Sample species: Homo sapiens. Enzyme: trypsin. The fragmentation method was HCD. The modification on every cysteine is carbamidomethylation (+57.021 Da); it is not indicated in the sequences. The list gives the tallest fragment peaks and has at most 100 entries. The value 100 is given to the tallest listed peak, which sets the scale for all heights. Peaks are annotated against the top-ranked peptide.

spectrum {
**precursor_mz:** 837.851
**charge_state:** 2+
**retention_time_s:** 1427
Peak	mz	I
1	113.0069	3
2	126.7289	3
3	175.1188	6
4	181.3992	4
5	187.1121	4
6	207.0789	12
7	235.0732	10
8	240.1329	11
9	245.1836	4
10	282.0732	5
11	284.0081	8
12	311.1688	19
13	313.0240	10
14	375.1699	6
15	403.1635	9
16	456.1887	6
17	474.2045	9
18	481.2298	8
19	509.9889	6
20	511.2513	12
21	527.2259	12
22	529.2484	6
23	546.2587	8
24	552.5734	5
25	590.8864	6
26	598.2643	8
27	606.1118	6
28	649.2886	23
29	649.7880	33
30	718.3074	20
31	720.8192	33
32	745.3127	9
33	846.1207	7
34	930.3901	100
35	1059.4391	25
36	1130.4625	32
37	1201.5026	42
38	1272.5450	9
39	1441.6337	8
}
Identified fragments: 175.1188 y1, 546.2587 y4, 718.3074 y6, 930.3901 y8, 1059.4391 y9, 1130.4625 y10, 1201.5026 y11, 1272.5450 y12, 720.8192 y14^2, 235.0732 b2, 403.1635 b4, 474.2045 b5, 745.3127 b8, 456.1887 b5-H2O, 527.2259 b6-H2O, 598.2643 b7-H2O, 207.0789 a2, 375.1699 a4, 240.1329 internal-PAA, 311.1688 internal-PAAA, 511.2513 internal-PAAAAE
Candidate: M[Oxidation]SPAAAAEPDGDQQDR (0.99)
Modified residues: oxidation on M1 | Formula: C65H103N21O29S | Bond coverage: 9 of 15 | From protein: Transmembrane protein 171 (TMEM171, Q8WVE6) | Taxon: Homo sapiens | Order not shown by the fragments: M1-S2, P3-A4, P9-D10, G11-D12, Q13-D15